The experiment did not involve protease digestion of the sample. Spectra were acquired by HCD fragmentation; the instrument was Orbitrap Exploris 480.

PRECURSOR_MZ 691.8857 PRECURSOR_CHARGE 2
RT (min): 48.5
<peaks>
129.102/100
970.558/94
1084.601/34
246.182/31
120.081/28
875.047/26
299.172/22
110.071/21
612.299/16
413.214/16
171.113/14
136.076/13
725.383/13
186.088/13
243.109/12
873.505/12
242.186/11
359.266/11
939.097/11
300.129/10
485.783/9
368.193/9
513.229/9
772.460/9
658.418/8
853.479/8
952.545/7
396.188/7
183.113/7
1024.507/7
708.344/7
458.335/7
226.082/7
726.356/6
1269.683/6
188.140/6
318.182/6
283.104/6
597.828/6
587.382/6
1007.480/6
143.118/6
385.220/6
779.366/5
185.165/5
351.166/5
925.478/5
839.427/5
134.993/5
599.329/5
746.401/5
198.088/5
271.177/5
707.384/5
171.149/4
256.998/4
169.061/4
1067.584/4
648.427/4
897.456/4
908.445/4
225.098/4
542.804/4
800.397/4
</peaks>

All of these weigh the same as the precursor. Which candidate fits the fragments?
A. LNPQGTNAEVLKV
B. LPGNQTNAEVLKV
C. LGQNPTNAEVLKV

LGQNPTNAEVLKV (C). The b and y ions that match come to 9 for A, 9 for B and 16 for C.

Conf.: 99%
Annotated peaks: 143.12 a2; 171.11 b2; 186.09 int GQ; 242.19 int LK; 243.11 int QN; 246.18 y2; 271.18 a3; 299.17 b3; 300.13 int GQN; 359.27 y3; 385.22 a4; 396.19 b4-NH3; 413.21 b4; 458.34 y4; 485.78 y9 2+; 513.23 int PTNAE; 542.80 y10 2+; 587.38 y5; 597.83 y11-H2O 2+; 612.30 int PTNAEV; 658.42 y6; 772.46 y7; 779.37 b8-NH3; 873.51 y8; 952.55 y9-H2O; 970.56 y9; 1007.48 b10-NH3; 1024.51 b10; 1067.58 y10-NH3; 1084.60 y10; 1269.68 y12